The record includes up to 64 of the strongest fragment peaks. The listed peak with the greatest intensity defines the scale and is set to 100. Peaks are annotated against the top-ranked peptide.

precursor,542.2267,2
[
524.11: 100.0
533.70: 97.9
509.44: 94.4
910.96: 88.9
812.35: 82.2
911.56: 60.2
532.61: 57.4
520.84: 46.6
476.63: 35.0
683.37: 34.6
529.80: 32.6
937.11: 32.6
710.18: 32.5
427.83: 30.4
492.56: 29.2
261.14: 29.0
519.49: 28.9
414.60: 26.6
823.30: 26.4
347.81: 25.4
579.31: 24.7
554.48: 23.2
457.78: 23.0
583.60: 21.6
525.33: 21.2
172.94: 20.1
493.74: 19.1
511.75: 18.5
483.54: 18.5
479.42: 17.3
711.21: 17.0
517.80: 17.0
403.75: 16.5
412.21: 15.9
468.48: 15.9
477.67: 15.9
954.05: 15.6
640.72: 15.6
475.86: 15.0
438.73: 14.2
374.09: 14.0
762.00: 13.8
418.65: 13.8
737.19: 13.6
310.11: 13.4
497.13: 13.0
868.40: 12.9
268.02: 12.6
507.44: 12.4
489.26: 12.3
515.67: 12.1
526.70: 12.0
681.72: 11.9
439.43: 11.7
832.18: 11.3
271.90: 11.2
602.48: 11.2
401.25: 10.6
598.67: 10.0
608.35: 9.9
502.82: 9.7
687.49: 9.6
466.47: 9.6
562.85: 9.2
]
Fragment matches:
y2 +YK: 310.11
y3 +E: 439.43
y5 +ED: 683.37
y6 +E: 812.35
y7 +V: 911.56
b1 +[Carbamyl]-E: 172.94
b3 +VE: 401.25
Rank 1: [Carbamyl]-EVEEDEYK
P(correct): 0.80
Alternative assignments: another sequence or form (0.20)
Observed mass: 1082.439 Da

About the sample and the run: The biological material was derived from Mus musculus. Conditions of this sample: run type: fraction series; material: testis; extract: phosphopeptides, SCX-IMAC enrichment; fraction: 3. The sample was digested using trypsin. How were the spectra acquired? On LTQ Orbitrap, using CID. MS2 resolution: low (0.5 m/z tolerance).